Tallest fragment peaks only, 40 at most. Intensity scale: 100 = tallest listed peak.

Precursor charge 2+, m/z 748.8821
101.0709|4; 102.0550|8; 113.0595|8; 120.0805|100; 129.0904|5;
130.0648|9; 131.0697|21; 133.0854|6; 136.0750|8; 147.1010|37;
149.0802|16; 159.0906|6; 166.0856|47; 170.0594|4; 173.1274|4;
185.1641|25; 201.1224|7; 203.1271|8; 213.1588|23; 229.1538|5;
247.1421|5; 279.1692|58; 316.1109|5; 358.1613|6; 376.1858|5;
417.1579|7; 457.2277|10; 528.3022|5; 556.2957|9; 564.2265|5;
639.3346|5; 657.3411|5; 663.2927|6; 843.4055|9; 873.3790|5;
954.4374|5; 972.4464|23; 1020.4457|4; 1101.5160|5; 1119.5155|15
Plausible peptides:
- VLEDVTGEEFVLF: confident
Molecular formula: C70H105N13O23 | Monoisotopic mass: 1495.7446 Da | Share of listed intensity explained: 71% | Taxon: Homo sapiens | Order not fixed by the main ion series: V1-L2, E3-D4, G7-E8
Assignments:
* 166.0856 = y1
* 279.1692 = y2
* 213.1588 = b2
* 457.2277 = b4
* 556.2957 = b5
* 657.3411 = b6
* 843.4055 = b8
* 972.4464 = b9
* 1119.5155 = b10
* 639.3346 = b6-H2O
* 954.4374 = b9-H2O
* 185.1641 = a2
* 528.3022 = a5
* 173.1274 = int VT-CO
* 201.1224 = int VT
* 247.1421 = int FV
* 316.1109 = int GEE
* 358.1613 = int LED
* 376.1858 = int EFV
* 417.1579 = int TGEE
* 102.0550 = imm. E
* 120.0805 = imm. F

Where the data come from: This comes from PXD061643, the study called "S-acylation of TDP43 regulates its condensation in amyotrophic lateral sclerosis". organism=Homo sapiens. The sample: strain: SH-SY5Y; material: cells; genotype: TurboID-TDP43 wild type; extract: streptavidin pull-down. The digesting enzyme was trypsin. Spectra were acquired by HCD fragmentation; the instrument was Q Exactive.